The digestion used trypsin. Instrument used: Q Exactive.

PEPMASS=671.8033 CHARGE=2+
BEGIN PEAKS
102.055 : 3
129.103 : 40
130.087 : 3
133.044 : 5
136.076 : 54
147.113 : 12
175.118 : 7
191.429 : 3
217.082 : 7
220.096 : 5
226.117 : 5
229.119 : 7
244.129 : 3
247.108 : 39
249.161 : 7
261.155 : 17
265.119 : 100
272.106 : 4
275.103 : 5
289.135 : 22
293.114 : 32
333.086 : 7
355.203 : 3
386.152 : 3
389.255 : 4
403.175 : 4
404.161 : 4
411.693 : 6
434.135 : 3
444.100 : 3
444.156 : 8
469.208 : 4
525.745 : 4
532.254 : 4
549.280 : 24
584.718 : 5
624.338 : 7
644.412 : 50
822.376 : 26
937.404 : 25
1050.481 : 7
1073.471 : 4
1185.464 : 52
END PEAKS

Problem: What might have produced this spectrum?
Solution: EYLDTGDC(cam)KNK (0.99)

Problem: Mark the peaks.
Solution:
  102.06 a(1)
  129.10 y(1)-H2O
  130.09 y(1)-NH3
  133.04 imm(C(cam))
  136.08 imm(Y)
  147.11 y(1)
  217.08 int(DT)
  229.12 int(LD)
  244.13 y(2)-NH3
  261.16 y(2)
  265.12 a(2)
  275.10 b(2)-H2O
  289.14 int(C(cam)K)
  293.11 b(2)
  333.09 int(GDC(cam))
  389.26 y(3)
  403.18 y(7)-NH3^2
  404.16 int(DC(cam)K)
  411.69 y(7)^2
  434.14 int(TGDC(cam))
  469.21 y(8)^2
  525.75 y(9)^2
  532.25 y(4)-NH3
  549.28 y(4)
  822.38 y(7)
  937.40 y(8)
  1050.48 y(9)

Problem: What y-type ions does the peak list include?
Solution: y1, y2, y3, y4, y7, y8 and y9.

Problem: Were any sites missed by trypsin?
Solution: Yes: after K9 (1 in all).